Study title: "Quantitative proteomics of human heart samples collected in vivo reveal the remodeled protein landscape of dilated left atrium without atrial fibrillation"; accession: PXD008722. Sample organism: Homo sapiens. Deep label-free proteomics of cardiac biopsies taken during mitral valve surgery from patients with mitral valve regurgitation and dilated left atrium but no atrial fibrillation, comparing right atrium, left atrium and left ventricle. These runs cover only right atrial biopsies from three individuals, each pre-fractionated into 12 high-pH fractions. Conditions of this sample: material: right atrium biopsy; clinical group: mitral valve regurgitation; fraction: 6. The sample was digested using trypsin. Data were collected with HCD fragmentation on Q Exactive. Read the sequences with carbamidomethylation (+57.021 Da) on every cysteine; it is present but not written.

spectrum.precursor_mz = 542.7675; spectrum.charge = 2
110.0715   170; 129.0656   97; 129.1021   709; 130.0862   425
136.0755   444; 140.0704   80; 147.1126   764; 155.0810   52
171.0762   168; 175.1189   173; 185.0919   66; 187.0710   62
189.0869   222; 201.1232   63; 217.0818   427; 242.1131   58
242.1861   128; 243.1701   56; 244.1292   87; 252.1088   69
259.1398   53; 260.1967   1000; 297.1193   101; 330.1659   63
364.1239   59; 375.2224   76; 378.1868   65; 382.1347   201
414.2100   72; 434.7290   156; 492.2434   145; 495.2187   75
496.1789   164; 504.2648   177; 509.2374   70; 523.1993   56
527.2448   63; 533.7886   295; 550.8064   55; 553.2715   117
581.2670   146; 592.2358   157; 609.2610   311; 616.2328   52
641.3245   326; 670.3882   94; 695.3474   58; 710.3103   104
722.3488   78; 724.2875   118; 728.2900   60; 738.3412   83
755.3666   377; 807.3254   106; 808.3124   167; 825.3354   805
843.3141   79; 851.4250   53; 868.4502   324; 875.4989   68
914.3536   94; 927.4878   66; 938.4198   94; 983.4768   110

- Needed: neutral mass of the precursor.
  1083.520 Da, calculated as (m/z − 1.00728) × 2.

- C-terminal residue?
  Lysine, i.e. K.

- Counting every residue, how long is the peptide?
  Number of residues: 9.

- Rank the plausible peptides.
  TDLNHEN[+0.9840]LK (prob. 99%)

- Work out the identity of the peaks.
  - imm H, 110.0715
- y1-H2O, 129.1021
- y1-NH3, 130.0862
- y1, 147.1126
- a2, 189.0869
- b2, 217.0818
- y2-H2O, 242.1861
- y2-NH3, 243.1701
- internal NH, 252.1088
- y2, 260.1967
- b3, 330.1659
- internal HEN[+0.9840]-H2O, 364.1239
- y3, 375.2224
- y6 2+, 378.1868
- internal HEN[+0.9840], 382.1347
- y7 2+, 434.7290
- y8 2+, 492.2434
- internal HEN[+0.9840]L, 495.2187
- internal NHEN[+0.9840], 496.1789
- y4, 504.2648
- a5, 553.2715
- b5, 581.2670
- y5, 641.3245
- b6, 710.3103
- y6-NH3, 738.3412
- y6, 755.3666
- b7-H2O, 807.3254
- b7-NH3, 808.3124
- b7, 825.3354
- y7-NH3, 851.4250
- y7, 868.4502
- b8, 938.4198
- y8, 983.4768

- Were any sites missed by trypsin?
  No missed cleavages.